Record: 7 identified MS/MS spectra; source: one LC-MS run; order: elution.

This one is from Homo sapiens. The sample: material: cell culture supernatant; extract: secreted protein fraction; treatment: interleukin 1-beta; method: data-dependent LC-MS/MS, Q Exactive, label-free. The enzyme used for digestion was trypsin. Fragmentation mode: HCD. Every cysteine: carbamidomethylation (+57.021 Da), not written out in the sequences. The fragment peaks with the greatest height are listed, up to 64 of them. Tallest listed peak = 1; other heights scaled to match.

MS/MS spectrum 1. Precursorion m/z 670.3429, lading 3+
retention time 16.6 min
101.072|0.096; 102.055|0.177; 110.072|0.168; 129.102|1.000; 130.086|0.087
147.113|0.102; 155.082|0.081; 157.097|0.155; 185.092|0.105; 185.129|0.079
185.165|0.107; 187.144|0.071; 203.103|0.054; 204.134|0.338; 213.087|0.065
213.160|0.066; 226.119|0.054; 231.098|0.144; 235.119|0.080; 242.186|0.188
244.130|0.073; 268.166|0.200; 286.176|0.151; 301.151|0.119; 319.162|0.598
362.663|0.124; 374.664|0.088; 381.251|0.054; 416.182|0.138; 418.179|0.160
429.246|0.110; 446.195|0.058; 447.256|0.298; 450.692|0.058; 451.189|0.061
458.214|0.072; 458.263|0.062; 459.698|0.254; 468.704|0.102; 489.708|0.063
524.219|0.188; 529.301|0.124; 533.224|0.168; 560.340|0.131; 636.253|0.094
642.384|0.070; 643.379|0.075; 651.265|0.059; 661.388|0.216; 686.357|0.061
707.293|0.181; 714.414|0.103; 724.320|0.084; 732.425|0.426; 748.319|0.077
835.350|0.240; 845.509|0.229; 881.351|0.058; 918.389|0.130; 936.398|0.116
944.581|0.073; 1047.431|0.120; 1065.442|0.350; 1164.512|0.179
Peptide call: SPGPHCAQTEVIATLKN[Deamidated]GK
Confidence in the match: 99%
Calculated monoisotopic mass: 2008.0048 Da | Precursor mass error: +1.0 ppm | Matched intensity: 86% | Backbone bonds with an ion: 14 of 18 | Precursor neutral mass: 2008.007 Da
Matched peaks: 129.102 y1-H2O, 319.162 y3, 732.425 y7, 1065.442 b10, 204.134 y2, 447.256 y4, 459.698 b9-H2O++, 835.350 b8, 845.509 y8, 661.388 y6, 268.166 IAT-H2O internal, 524.219 b10-H2O++, 242.186 LK internal, 707.293 b7, 1164.512 b11, 102.055 immonium E, 533.224 b10++, 110.072 immonium H, 418.179 b8++, 157.097 a2, 286.176 IAT internal, 231.098 TE internal, 560.340 y5, 918.389 b9-H2O, 1047.431 b10-H2O, 301.151 y3-H2O, 936.398 b9, 429.246 y4-H2O, 185.165 VI-CO internal, 185.092 b2, 714.414 y7-H2O, 468.704 b9++, 147.113 y1, 101.072 immonium Q, 636.253 b6, 130.086 y1-NH3, 155.082 PG internal, 235.119 PH internal, 185.129 IA internal, 643.379 y6-H2O, 944.581 y9, 244.130 KN[Deamidated] internal, 458.214 b5-H2O, 213.160 VI internal, 213.087 TE-H2O internal, 458.263 TLKN[Deamidated] internal, 203.103 TE-CO internal

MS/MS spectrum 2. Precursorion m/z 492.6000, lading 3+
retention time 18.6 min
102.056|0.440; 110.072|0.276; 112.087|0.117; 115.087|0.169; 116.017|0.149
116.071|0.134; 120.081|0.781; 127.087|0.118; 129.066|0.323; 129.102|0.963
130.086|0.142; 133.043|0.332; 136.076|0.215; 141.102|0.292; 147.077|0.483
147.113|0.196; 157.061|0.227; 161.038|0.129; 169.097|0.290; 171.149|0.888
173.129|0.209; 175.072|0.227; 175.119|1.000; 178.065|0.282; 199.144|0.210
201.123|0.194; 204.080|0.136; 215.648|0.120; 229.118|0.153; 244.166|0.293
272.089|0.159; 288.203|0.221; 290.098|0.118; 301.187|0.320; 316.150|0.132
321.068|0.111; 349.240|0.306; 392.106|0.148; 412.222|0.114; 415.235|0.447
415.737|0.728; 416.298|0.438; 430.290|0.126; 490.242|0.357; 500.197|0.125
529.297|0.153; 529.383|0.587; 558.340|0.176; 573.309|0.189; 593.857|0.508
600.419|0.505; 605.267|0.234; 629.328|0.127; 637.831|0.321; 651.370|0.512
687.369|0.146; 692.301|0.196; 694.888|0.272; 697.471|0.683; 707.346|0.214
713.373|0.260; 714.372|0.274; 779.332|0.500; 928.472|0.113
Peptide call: SSDAFRDPAIKLR
Confidence in the match: 90%
Calculated monoisotopic mass: 1474.7892 Da | Precursor mass error: -7.5 ppm | Matched intensity: 42% | Backbone bonds with an ion: 10 of 12 | Precursor neutral mass: 1474.778 Da
Matched peaks: 175.119 y1, 120.081 immonium F, 697.471 y6, 529.383 y4, 651.370 y11++, 593.857 y10++, 600.419 y5, 779.332 b7, 147.077 a2, 416.298 y3, 490.242 DAFR internal, 349.240 y6++, 694.888 y12++, 175.072 b2, 157.061 b2-H2O, 288.203 y2, 558.340 y9++, 272.089 b3-H2O, 290.098 b3, 112.087 immonium R-NH3

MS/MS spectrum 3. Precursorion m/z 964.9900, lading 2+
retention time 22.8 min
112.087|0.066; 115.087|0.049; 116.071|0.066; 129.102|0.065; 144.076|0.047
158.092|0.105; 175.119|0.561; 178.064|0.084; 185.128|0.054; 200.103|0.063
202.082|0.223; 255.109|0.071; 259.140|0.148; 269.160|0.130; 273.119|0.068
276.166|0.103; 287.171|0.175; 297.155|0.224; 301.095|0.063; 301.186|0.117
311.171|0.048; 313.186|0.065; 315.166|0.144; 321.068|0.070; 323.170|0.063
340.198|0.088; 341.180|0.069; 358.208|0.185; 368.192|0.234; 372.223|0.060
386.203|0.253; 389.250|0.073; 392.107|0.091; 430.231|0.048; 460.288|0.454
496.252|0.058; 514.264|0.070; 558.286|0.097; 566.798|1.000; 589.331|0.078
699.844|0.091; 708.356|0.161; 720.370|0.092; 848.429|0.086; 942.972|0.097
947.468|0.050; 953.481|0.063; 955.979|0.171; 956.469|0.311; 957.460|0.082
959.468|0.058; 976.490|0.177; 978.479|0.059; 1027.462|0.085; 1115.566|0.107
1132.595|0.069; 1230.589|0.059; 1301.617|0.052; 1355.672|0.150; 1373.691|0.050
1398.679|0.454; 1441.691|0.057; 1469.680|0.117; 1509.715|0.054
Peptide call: GGSLAQPADRQQMEALTR
Confidence in the match: 90%
Calculated monoisotopic mass: 1927.9534 Da | Precursor mass error: +6.2 ppm | Matched intensity: 78% | Backbone bonds with an ion: 13 of 17 | Precursor neutral mass: 1927.965 Da
Matched peaks: 566.798 y9++, 175.119 y1, 460.288 y4, 1398.679 y12-NH3, 956.469 parent-NH3++, 386.203 b5, 368.192 b5-H2O, 297.155 b4-H2O, 202.082 b3, 358.208 a5, 976.490 y8, 287.171 a4, 955.979 parent-H2O++, 708.356 y12++, 259.140 y2-NH3, 315.166 b4, 1469.680 b14, 1115.566 y9-NH3, 158.092 y1-NH3, 276.166 y2, 558.286 y9-NH3++, 720.370 y6, 699.844 y12-NH3++, 848.429 y7, 589.331 y5, 389.250 y3, 514.264 b6, 1132.595 y9, 112.087 immonium R-NH3, 313.186 LAQ internal, 953.481 b10, 200.103 AQ internal, 372.223 y3-NH3, 1230.589 y10-NH3, 959.468 y8-NH3, 496.252 b6-H2O, 1441.691 a14, 185.128 LA internal, 1301.617 y11-NH3

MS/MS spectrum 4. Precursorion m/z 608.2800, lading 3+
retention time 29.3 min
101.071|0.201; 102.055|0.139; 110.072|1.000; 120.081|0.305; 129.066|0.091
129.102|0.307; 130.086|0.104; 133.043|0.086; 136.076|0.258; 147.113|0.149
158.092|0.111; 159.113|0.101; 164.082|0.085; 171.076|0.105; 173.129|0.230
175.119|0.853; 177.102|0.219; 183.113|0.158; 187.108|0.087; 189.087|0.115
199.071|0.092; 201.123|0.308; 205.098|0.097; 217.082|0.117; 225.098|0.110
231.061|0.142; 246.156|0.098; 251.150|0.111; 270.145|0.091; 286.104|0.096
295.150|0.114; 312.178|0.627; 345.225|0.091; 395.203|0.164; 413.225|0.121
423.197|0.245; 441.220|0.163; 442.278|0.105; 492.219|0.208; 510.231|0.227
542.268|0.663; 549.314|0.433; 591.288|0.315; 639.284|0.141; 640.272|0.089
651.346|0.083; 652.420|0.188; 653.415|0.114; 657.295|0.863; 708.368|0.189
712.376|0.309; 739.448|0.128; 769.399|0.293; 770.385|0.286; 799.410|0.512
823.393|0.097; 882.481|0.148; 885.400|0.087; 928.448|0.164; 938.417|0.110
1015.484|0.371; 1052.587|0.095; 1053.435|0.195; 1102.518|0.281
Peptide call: N[Deamidated]GLHSVVDDDLDTEHR
Confidence in the match: 99%
Calculated monoisotopic mass: 1821.8129 Da | Precursor mass error: +2.9 ppm | Matched intensity: 53% | Backbone bonds with an ion: 11 of 15 | Precursor neutral mass: 1821.818 Da
Matched peaks: 110.072 immonium H, 657.295 y5, 175.119 y1, 542.268 y4, 312.178 y2, 591.288 b6-H2O, 770.385 y6, 423.197 b4, 510.231 b5, 492.219 b5-H2O, 708.368 b7, 395.203 a4, 441.220 y3, 231.061 DD internal, 639.284 y5-H2O, 102.055 immonium E, 217.082 DT internal, 189.087 DT-CO internal, 295.150 y2-NH3, 251.150 LH internal, 158.092 y1-NH3, 225.098 HS internal, 938.417 b9, 159.113 SV-CO internal, 823.393 b8, 199.071 DT-H2O internal, 640.272 y5-NH3, 187.108 SV internal, 885.400 y7

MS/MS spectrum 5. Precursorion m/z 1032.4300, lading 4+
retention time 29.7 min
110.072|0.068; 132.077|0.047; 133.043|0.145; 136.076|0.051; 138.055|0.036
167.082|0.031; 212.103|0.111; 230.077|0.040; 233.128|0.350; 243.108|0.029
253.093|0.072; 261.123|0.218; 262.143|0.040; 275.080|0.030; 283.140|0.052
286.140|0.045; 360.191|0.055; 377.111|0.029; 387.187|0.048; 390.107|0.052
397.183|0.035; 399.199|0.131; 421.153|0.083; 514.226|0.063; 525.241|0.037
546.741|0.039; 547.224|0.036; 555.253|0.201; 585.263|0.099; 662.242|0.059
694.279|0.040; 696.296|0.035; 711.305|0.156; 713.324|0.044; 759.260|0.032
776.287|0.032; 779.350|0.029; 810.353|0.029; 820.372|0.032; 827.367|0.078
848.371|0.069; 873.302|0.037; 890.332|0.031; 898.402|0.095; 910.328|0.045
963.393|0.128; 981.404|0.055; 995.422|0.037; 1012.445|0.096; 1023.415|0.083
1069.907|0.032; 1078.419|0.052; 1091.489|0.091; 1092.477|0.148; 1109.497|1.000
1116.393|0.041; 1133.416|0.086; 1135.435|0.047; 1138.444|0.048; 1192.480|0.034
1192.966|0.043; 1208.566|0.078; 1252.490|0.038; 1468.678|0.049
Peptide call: IGDTCDNNQDIDEDGHQNNLDNCPYVPNANQADHDK selected as M+1
Confidence in the match: 85%
Calculated monoisotopic mass: 4124.6733 Da | Matched intensity: 82% | Backbone bonds with an ion: 20 of 35 | Precursor neutral mass: 4125.691 Da (M+1 peak)
Matched peaks: 1109.497 y10, 233.128 PY-CO internal, 261.123 PY internal, 555.253 y10++, 1092.477 y10-NH3, 133.043 immonium C(cam), 399.199 y3, 212.103 PN internal, 585.263 y5, 1012.445 y9, 898.402 y8, 1091.489 y10-H2O, 1133.416 b10, 421.153 CPY internal, 827.367 y7, 1208.566 y11, 253.093 DH internal, 110.072 immonium H, 514.226 y4, 662.242 b6, 360.191 PYV internal, 1078.419 b19++, 390.107 CDN internal, 283.140 PNA internal, 136.076 immonium Y, 1468.678 y13, 387.187 b4, 286.140 b3, 713.324 y6, 1116.393 b10-NH3, 262.143 y2, 230.077 DN internal, 546.741 y10-NH3++, 995.422 y9-NH3, 525.241 PNANQ internal, 873.302 b8-NH3, 547.224 b5, 397.183 PNAN internal, 696.296 y6-NH3, 1192.480 b21++, 759.260 b7-NH3, 776.287 b7, 1069.907 b19-NH3++, 890.332 b8, 275.080 NC internal, 377.111 DTC internal, 243.108 NQ internal

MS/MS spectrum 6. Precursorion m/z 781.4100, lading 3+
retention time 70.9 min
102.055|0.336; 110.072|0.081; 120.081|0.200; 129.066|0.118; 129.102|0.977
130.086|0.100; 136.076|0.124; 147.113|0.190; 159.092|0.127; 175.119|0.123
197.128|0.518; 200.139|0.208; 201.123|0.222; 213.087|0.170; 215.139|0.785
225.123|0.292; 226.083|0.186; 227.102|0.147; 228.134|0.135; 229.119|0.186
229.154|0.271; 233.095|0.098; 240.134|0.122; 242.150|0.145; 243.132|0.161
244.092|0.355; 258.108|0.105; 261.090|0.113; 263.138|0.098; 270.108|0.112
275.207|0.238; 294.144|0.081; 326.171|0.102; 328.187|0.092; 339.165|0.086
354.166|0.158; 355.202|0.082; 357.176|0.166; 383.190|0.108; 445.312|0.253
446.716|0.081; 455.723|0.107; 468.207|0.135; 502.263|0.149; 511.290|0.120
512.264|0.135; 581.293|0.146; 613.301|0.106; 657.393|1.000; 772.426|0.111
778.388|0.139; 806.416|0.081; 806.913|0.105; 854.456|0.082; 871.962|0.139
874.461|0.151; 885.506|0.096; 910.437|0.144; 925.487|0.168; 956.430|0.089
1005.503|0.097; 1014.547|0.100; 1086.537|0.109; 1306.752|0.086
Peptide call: ELENIIQETEKELDPDGLKK selected as M+1
Confidence in the match: 90%
Calculated monoisotopic mass: 2340.2060 Da | Matched intensity: 51% | Backbone bonds with an ion: 9 of 19 | Precursor neutral mass: 2341.208 Da (M+1 peak)
Matched peaks: 657.393 y6, 129.102 y1-H2O, 215.139 a2, 102.055 a1, 225.123 b2-H2O, 445.312 y4, 275.207 y2, 147.113 y1, 357.176 LEN internal, 243.132 b2, 354.166 b3-H2O, 581.293 b5-H2O, 871.962 y15++, 468.207 b4-H2O, 511.290 PDGLK internal, 270.108 PDG internal, 772.426 y7, 383.190 PDGL internal, 806.913 y14-NH3++, 326.171 LDP internal, 1014.547 y9, 130.086 y1-NH3, 885.506 y8, 339.165 LEN-H2O internal, 806.416 y14-H2O++
Likely interfering peptide: RDVQNVAAAPELAMGALELESR, charge 3, m/z 780.74; its peaks: 175.119 y1, 613.301 b5, 874.461 y8, 925.487 b9, 1005.503 y9

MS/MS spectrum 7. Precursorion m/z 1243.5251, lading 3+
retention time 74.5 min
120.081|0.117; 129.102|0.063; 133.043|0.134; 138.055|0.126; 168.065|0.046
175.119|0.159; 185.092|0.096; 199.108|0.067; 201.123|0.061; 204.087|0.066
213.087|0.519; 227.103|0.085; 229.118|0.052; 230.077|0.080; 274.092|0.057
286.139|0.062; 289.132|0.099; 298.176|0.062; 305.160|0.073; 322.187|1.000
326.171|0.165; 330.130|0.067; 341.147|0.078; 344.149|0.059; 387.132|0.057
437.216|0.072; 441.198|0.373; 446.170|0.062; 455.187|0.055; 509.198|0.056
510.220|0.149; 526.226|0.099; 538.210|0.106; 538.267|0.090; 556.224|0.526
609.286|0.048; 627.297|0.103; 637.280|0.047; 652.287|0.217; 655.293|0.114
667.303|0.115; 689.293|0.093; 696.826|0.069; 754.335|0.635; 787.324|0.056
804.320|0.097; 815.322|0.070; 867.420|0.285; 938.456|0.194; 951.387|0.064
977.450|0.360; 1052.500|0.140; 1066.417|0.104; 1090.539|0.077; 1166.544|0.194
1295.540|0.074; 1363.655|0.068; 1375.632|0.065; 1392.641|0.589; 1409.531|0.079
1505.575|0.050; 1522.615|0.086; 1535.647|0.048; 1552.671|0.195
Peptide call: GDICKDDFDNDNIPDIDDVCPENNAISETDFR
Confidence in the match: 99%
Calculated monoisotopic mass: 3727.5526 Da | Precursor mass error: +0.2 ppm | Matched intensity: 79% | Backbone bonds with an ion: 20 of 31 | Precursor neutral mass: 3727.553 Da
Matched peaks: 322.187 y2, 754.335 y6, 1392.641 y12, 556.224 PDIDD internal, 213.087 PD internal, 441.198 PDID internal, 867.420 y7, 1552.671 y13, 938.456 y8, 1166.544 y10, 326.171 IPD internal, 175.119 y1, 1052.500 y9, 133.043 immonium C(cam), 120.081 immonium F, 667.303 y5, 655.293 PDIDDV internal, 1066.417 b9, 526.226 PENNA internal, 289.132 CK internal, 804.320 b7, 185.092 PD-CO internal, 689.293 b6, 538.267 y4, 1522.615 b13, 227.103 PE internal, 230.077 DN internal, 1409.531 b12, 341.147 PEN internal, 305.160 y2-NH3, 437.216 y3, 696.826 y12++, 199.108 PE-CO internal, 330.130 DDV internal, 951.387 b8, 446.170 b4, 286.139 b3, 201.123 IS internal, 387.132 CPE internal, 455.187 PENN internal, 229.118 DI internal, 1505.575 b13-NH3, 1535.647 y13-NH3